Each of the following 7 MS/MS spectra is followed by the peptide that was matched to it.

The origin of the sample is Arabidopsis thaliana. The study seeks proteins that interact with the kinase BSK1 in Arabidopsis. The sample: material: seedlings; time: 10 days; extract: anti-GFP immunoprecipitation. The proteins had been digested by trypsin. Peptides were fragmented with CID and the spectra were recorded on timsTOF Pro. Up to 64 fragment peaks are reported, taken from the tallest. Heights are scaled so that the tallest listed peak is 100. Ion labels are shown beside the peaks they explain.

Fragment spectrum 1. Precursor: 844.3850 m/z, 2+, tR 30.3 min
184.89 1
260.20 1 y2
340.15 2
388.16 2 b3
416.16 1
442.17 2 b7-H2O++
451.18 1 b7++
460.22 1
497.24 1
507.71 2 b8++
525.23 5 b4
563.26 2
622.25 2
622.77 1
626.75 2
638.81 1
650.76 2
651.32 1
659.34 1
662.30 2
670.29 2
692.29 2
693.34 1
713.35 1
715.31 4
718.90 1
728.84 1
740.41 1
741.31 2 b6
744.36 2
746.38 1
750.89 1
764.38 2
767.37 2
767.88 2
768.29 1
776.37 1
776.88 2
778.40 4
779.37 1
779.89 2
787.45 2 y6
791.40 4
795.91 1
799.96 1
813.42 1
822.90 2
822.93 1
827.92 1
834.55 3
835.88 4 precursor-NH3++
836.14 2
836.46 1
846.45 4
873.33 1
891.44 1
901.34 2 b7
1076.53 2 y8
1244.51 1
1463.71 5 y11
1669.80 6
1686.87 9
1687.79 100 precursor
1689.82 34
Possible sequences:
1. HSYHSEC(+57.02)INNWLK	0.90

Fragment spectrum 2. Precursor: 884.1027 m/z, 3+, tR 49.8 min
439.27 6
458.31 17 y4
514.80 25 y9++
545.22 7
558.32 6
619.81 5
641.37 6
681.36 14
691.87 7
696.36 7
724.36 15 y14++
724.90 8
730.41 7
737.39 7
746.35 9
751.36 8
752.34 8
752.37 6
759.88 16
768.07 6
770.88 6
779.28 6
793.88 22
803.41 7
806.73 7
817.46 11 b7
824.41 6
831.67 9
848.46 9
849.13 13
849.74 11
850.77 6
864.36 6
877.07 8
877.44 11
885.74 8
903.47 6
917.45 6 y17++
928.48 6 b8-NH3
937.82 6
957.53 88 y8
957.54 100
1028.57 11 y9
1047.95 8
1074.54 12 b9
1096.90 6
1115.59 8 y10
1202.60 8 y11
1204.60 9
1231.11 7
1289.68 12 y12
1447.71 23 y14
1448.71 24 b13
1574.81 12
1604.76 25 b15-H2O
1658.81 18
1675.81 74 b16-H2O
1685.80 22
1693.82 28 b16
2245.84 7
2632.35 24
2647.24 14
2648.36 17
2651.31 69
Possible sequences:
1. VFDLDKVQEEGTSSSAPEC(+57.02)IGILR	0.90

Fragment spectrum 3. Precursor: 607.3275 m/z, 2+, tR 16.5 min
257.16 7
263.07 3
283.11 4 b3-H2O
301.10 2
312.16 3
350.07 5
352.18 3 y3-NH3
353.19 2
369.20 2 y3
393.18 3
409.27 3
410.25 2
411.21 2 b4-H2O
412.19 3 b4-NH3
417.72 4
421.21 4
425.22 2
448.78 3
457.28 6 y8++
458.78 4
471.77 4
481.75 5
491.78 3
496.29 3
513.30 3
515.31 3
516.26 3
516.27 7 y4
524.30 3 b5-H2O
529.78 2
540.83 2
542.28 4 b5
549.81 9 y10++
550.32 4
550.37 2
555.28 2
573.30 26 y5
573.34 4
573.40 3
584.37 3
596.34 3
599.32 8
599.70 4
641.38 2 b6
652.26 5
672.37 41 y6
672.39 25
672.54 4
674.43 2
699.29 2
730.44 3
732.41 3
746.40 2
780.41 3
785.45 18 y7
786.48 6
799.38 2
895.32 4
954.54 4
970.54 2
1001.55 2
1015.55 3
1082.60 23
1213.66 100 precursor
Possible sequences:
1. DGQKIVGFHGR	0.99

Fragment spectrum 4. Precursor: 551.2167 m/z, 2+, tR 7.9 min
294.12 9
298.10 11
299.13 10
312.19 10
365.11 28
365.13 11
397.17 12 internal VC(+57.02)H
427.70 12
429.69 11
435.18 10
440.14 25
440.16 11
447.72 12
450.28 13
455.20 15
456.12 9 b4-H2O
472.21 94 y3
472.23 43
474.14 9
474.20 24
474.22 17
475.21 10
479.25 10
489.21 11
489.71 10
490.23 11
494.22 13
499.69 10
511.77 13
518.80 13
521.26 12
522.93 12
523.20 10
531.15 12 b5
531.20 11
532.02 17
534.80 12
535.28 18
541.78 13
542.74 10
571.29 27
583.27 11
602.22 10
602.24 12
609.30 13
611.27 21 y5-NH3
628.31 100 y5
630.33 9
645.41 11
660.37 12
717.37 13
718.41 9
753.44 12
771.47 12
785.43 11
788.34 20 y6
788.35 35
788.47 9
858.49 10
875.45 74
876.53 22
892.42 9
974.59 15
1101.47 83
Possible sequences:
1. (-17.03)-QDSC(+57.02)GVC(+57.02)HR	0.95

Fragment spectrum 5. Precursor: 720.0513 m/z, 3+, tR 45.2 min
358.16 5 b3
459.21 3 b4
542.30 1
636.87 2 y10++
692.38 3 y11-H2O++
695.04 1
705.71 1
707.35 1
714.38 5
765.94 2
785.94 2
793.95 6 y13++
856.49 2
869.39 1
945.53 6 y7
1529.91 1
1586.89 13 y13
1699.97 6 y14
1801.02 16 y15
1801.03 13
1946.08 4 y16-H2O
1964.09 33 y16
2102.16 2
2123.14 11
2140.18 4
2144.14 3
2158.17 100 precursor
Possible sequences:
1. GHYTIGKEIVDLC(+57.02)LDRIR	0.90

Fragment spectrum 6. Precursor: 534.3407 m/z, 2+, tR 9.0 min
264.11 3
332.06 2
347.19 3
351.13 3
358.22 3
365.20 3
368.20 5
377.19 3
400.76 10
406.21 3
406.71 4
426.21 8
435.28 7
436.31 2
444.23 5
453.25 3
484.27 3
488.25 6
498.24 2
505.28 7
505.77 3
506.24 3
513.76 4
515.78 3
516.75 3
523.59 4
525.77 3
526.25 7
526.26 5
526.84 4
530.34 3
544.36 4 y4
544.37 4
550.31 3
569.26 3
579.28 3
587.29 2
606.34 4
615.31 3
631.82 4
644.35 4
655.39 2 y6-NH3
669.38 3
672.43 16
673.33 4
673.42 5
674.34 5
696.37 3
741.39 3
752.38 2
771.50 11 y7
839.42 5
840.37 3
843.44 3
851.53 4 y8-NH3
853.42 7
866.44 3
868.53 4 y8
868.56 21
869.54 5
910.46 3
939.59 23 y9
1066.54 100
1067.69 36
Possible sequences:
1. KAPVGAQIKR	0.90

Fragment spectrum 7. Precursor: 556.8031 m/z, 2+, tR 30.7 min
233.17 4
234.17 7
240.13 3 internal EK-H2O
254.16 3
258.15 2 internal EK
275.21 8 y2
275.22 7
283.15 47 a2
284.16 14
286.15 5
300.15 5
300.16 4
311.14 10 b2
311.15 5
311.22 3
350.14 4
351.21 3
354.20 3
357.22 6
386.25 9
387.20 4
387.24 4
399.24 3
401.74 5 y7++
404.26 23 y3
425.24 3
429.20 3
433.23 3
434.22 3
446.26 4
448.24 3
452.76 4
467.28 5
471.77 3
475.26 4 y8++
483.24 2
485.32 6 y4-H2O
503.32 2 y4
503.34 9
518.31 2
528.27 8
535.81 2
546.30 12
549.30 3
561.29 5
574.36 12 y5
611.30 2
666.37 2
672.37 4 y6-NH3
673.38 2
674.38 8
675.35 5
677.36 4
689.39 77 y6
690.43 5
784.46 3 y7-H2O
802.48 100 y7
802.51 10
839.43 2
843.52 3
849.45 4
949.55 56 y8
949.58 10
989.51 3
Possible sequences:
1. YFLDAVEKK	0.99